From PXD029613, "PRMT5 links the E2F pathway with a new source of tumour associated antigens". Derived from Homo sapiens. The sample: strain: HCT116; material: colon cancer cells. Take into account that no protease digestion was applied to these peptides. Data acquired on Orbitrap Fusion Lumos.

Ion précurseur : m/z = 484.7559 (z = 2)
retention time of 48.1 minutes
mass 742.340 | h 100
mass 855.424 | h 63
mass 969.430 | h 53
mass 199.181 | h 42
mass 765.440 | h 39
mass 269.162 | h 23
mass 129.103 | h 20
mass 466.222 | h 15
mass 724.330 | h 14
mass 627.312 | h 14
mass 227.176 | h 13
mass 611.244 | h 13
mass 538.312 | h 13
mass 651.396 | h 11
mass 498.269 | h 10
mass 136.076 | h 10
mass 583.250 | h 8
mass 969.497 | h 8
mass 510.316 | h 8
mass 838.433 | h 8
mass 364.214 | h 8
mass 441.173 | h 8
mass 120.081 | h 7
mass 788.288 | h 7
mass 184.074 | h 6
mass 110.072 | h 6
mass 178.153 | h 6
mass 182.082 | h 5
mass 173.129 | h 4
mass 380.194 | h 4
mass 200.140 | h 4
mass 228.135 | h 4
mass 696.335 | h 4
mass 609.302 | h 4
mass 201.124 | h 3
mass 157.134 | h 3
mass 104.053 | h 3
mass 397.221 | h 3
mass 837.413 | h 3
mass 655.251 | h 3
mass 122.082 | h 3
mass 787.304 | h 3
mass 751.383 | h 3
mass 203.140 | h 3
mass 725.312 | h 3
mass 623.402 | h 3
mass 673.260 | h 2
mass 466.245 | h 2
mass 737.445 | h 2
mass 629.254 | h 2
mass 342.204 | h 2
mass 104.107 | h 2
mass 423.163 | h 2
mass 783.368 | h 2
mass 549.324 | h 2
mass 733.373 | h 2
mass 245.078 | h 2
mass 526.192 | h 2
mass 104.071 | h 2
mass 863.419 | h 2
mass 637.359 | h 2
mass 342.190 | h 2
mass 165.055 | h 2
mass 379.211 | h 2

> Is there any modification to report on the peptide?
No.

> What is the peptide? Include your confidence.
1. ILDETQHL [0.99]

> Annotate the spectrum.
y6 = 742.340, y7 = 855.424, a2 = 199.181, y2 = 269.162, y6-H2O = 724.330, y5 = 627.312, b2 = 227.176, y4 = 498.269, imm H = 110.072, y3-NH3 = 380.194, y5-H2O = 609.302, y3 = 397.221, b7 = 837.413, y6-NH3 = 725.312, b3 = 342.204, DE internal = 245.078, y3-H2O = 379.211